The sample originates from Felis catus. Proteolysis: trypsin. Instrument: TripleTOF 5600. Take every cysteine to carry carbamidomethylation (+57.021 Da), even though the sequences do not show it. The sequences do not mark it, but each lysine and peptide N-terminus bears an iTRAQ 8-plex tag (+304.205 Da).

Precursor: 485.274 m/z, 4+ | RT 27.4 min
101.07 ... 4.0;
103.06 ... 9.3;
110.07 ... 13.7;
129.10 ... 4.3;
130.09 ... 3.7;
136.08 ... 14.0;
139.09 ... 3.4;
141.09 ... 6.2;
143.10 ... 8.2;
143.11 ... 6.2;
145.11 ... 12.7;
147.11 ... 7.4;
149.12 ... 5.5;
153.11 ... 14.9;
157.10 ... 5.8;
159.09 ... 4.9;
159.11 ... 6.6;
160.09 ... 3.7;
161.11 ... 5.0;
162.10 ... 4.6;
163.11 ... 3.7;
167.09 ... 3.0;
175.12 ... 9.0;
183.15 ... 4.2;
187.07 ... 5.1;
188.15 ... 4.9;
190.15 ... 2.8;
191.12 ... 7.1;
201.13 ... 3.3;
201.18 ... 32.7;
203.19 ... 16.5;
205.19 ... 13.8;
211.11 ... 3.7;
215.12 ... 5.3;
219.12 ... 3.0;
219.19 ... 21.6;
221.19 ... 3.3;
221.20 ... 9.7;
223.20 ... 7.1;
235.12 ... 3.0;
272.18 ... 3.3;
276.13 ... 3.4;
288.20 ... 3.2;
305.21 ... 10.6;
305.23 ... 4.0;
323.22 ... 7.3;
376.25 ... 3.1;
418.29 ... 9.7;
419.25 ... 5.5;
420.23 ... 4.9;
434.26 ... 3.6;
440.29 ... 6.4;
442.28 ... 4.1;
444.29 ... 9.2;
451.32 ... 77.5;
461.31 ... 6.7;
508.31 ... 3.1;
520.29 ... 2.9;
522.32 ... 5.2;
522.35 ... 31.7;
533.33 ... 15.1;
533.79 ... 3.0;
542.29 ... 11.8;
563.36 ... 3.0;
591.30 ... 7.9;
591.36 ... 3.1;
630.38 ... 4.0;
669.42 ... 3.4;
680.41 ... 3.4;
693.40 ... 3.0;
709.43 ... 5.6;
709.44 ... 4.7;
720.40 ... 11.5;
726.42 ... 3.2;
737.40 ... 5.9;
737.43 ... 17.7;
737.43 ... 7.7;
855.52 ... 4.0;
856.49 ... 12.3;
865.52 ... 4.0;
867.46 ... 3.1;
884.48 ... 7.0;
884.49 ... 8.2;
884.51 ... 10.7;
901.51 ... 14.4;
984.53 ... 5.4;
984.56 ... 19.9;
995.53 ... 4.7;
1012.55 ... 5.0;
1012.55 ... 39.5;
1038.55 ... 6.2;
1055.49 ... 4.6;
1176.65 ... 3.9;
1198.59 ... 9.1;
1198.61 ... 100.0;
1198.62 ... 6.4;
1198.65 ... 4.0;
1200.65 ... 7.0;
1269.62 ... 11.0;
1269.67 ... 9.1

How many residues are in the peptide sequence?
The peptide has 11 residues.

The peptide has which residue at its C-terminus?
Lysine (K)

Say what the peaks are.
451.32 [y1 +K] | 522.35 [y2 +A] | 669.42 [y3 +F] | 461.31 [b1 +R] | 737.43 [b3 +FE] | 884.49 [b4 +F] | 1012.55 [b5 +Q] | 542.29 [b6^2+ +A] | 1198.62 [b7 +D] | 1269.67 [b8 +A] | 591.36 [b2-17] | 720.40 [b3-17] | 867.46 [b4-17] | 995.53 [b5-17] | 533.79 [b6-17^2+] | 591.30 [b7-17^2+] | 709.43 [a3] | 984.56 [a5] | 101.07 [Q immonium] | 305.21 [tag ion]

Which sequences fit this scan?
RFEFQADAFAK, probability 0.99